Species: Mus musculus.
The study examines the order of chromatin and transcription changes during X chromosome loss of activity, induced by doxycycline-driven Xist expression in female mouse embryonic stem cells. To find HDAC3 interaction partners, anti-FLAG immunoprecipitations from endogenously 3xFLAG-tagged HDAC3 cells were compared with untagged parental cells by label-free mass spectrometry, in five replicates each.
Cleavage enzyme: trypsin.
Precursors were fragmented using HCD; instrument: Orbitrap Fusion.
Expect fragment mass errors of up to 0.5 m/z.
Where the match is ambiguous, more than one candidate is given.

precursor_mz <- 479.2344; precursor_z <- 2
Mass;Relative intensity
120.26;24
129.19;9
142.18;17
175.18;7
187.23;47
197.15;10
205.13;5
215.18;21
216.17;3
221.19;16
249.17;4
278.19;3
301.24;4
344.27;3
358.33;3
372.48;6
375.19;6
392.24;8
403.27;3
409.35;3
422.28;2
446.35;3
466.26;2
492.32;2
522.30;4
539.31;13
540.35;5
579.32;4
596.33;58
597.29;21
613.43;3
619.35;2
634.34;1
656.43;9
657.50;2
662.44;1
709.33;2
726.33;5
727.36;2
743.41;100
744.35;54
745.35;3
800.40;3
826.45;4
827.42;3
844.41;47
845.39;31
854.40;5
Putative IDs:
#1 ITFGFNCR | high, 99%
Modifications: none
Formula: C43H64N12O11S
Calculated monoisotopic mass: 956.4538 Da
Mass error: +0.4 ppm
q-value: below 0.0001
Source protein: MORC family CW-type zinc finger protein 3 (Morc3, F7BJB9)
Precursor neutral mass: 956.454 Da
Residues the ladder does not order: none
Annotation:
* 120.26 = Imm-F
* 175.18 = y(1)
* 187.23 = a(2)
* 197.15 = b(2)-H2O
* 215.18 = b(2)
* 278.19 = y(2)
* 344.27 = b(3)-H2O
* 375.19 = y(3)-NH3
* 392.24 = y(3)
* 522.30 = y(4)-NH3
* 539.31 = y(4)
* 540.35 = y(4) 13C
* 579.32 = y(5)-NH3
* 596.33 = y(5)
* 597.29 = y(5) 13C
* 662.44 = b(6)-H2O
* 726.33 = y(6)-NH3
* 727.36 = y(6)-NH3 13C
* 743.41 = y(6)
* 744.35 = y(6) 13C
* 826.45 = y(7)-H2O
* 844.41 = y(7)
* 845.39 = y(7) 13C